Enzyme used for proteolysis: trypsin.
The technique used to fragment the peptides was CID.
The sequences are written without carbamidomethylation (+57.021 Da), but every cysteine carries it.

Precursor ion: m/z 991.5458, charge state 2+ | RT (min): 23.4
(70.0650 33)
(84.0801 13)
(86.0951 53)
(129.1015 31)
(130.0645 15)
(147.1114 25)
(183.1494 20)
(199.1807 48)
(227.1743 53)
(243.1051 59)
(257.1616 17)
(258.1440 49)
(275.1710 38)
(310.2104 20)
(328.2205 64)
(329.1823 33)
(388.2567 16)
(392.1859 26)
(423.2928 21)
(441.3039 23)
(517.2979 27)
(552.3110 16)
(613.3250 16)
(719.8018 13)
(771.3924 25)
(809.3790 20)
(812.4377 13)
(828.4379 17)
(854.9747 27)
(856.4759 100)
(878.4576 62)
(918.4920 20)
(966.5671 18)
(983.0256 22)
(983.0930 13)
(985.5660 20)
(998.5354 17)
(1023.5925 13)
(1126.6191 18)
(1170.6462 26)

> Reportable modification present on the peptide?
No, none to report.

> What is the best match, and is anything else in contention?
LITINQEWKPIEELQK
Estimated confidence: almost certain
Competing matches: n/a

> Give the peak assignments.
* 70.0650 = P immonium
* 84.0801 = K-NH3 immonium
* 86.0951 = L/I immonium
* 129.1015 = y1-H2O
* 147.1114 = y1
* 199.1807 = a2
* 227.1743 = b2
* 243.1051 = int(NQ)
* 257.1616 = y2-H2O
* 258.1440 = y2-NH3
* 275.1710 = y2
* 310.2104 = b3-H2O
* 328.2205 = b3
* 329.1823 = int(TIN)
* 388.2567 = y3
* 423.2928 = b4-H2O
* 441.3039 = b4
* 517.2979 = y4
* 771.3924 = y12++
* 812.4377 = b7
* 856.4759 = y7
* 878.4576 = y14++
* 918.4920 = b15++
* 966.5671 = y8-H2O
* 983.0256 = prec-NH3++
* 998.5354 = b8
* 1126.6191 = b9
* 1170.6462 = y9

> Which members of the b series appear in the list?
b2, b3, b4, b7, b8, b9 and b15.

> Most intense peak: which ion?
What appears at m/z 856.4759 is y7, namely the last 7 residues (PIEELQK), charge 1+.

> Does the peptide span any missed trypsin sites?
None were missed.